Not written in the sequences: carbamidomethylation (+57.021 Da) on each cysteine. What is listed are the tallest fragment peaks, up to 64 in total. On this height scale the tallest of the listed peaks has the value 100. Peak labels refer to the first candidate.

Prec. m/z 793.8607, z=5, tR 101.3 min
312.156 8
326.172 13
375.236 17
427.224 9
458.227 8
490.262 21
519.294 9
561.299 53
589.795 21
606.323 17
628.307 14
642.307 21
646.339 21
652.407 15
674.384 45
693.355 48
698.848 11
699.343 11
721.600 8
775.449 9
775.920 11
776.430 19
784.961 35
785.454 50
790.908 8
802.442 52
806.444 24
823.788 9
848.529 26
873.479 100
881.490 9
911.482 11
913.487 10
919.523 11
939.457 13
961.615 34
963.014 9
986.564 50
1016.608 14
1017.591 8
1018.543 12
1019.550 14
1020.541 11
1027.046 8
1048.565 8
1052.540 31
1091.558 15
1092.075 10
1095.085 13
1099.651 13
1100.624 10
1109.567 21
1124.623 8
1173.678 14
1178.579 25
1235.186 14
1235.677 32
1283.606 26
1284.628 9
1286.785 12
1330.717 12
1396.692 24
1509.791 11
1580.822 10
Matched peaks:
519.294	y4
606.323	y5 +S
693.355	y6 +S
806.444	y7 +I
919.523	y8 +L
1048.565	y9 +E
1235.186	y22++
823.788	y22+++
652.407	b6
375.236	b7++ +P
848.529	b8 +V
961.615	b9 +L
1173.678	b11 +PD
1286.785	b12 +L
312.156	int. VPD
326.172	int. LPD
1235.677	y22++ isotope
Candidate sequences: {"KVPDVLPVLPDLPLPAIQANYRPLPSLELISSFQPK": "90%"}
Modifications: none
Molecular formula: C187H302N44O50
Mass error: +5.8 ppm
Intensity explained: 25%
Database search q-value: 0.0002
Precursor neutral mass: 3964.267 Da
Stretches of unproven order: K1-L6, P10-D11, P13-L14, P15-L27, F33-K36

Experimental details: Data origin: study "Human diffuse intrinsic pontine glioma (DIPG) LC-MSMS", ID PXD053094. The sample was taken from Homo sapiens. Conditions of this sample: material: anti-Flag immunoprecipitate from whole-cell lysate; extract: Flag affinity pull-down, SDS-PAGE gel bands. The peptides come from proteins digested with trypsin. MS/MS on Q Exactive HF, fragmentation by HCD.